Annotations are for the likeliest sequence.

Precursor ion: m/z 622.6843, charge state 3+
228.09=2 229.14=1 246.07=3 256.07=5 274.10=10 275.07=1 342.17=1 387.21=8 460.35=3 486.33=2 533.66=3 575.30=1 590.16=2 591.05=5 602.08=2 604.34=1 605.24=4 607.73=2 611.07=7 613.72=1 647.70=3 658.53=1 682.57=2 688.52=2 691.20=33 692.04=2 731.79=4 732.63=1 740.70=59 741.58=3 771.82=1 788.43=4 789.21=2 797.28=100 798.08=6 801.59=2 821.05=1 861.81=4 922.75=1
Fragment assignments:
797.28 → y14++
740.70 → y13++
691.20 → y12++
274.10 → b2
387.21 → b3
591.05 → y10++
256.07 → b2-H2O
861.81 → y15++
647.70 → y11++
246.07 → a2
460.35 → y4
688.52 → y6
486.33 → b4
801.59 → y7
Candidate sequences:
* [+57.0215]-SEIVSLNHQILDLLSK (fair, 80%)
* SE[+57.0215]IVSLNHQILDLLSK (speculative, 5%)
* none of these (speculative, 15%)
From protein: DAHP synthetase-chorismate mutase (NWMN_1630, A0A0H3K927) | Location: 10-25 | Species: Staphylococcus aureus | Observed mass: 1865.031 Da

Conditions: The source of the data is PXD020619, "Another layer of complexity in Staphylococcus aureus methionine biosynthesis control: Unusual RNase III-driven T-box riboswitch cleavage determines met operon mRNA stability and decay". Biological source: Staphylococcus aureus subsp. aureus str. Newman. Recorded for this sample: strain: Newman; material: cells; medium: chemically defined medium without methionine; treatment: methionine addition after methionine deprivation; dose: 10 mM methionine; time: 60 min after methionine addition; method: Orbitrap Elite, label-free. Proteins were subjected to digestion with trypsin. The fragmentation method was CID. The fragment scans are low resolution (about ±0.5 m/z).